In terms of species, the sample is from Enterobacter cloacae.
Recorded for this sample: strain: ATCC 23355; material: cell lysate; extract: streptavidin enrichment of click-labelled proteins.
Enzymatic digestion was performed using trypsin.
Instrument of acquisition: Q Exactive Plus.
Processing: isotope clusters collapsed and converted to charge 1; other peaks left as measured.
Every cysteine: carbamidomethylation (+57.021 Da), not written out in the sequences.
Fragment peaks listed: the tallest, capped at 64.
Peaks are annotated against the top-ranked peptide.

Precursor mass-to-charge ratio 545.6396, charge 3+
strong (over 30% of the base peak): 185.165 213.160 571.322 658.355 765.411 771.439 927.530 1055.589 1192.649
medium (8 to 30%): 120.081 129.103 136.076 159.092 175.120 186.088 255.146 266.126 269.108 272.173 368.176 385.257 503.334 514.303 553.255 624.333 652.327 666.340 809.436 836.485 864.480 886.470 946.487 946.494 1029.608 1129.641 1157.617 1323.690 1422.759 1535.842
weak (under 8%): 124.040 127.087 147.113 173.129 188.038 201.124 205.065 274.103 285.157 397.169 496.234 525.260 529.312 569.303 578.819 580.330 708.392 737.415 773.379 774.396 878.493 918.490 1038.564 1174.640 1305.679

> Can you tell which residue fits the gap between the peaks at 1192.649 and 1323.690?
Observed difference: 131.041. Matching residue: methionine (M). Residue mass: 131.040.

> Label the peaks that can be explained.
* 175.120 = y1
* 272.173 = y2
* 385.257 = y3
* 514.303 = y4
* 571.322 = y5
* 658.355 = y6
* 771.439 = y7
* 927.530 = y9
* 1055.589 = y10
* 1192.649 = y11
* 1323.690 = y12
* 1422.759 = y13
* 1535.842 = y14
* 213.160 = b2
* 580.330 = b5
* 708.392 = b6
* 765.411 = b7
* 864.480 = b8
* 255.146 = y2-NH3
* 1038.564 = y10-NH3
* 1174.640 = y11-H2O
* 1305.679 = y12-H2O
* 185.165 = a2
* 737.415 = a7
* 836.485 = a8
* 173.129 = LS-CO internal
* 186.088 = QG internal
* 201.124 = LS internal
* 266.126 = HQ internal
* 269.108 = MH internal
* 274.103 = SGE internal
* 285.157 = QGV internal
* 368.176 = VMH internal
* 397.169 = MHQ internal
* 496.234 = VMHQ internal

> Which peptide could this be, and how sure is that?
VLVMHQGVLSGELPR, secure

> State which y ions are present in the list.
y1, y2, y3, y4, y5, y6, y7, y9, y10, y11, y12, y13 and y14.

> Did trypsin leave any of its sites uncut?
No missed cleavages.

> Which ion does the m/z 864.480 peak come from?
At m/z 864.480 the ion is b8, which denotes the first 8 residues (VLVMHQGV), charge 1+.

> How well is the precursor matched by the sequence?
The theoretical value, m/z 545.6397, yields a relative error of -0.3 ppm.